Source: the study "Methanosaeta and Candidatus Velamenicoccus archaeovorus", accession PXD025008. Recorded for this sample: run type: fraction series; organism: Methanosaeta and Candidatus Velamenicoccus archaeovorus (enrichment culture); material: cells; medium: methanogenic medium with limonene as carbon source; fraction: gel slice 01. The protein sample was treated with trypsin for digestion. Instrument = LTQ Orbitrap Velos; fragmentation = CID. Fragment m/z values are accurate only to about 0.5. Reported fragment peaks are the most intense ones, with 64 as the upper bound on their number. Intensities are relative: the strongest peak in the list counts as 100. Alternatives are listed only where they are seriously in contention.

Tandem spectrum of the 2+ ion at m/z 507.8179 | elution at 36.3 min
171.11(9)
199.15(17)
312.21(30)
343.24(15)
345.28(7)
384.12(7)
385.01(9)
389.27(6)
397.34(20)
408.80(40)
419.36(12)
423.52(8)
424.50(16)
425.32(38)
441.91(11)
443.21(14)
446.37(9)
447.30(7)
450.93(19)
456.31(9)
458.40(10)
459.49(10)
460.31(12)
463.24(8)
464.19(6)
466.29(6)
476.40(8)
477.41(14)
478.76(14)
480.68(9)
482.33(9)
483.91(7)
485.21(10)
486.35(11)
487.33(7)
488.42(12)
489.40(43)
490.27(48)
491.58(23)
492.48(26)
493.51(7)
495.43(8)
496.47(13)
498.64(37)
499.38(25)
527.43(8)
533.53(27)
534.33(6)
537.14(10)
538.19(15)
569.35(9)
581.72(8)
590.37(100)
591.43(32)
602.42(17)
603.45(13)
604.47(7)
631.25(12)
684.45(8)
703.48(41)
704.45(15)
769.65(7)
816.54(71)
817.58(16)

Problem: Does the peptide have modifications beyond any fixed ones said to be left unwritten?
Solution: No modification to report.

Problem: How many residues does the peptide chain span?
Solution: Its length is 10 residues.

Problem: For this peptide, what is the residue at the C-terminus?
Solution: Arginine (R).

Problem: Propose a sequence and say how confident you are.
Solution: VVLLGSTVAR
Assignment confidence: confident, 99%

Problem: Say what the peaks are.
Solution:
345.28	y3
446.37	y4
590.37	y6
703.48	y7
816.54	y8
408.80	y8^2
458.40	y9^2
199.15	b2
312.21	b3
425.32	b4
482.33	b5
569.35	b6
769.65	b8
171.11	a2
397.34	a4
498.64	p-H2O^2
591.43	y6 13C
704.45	y7 13C
817.58	y8 13C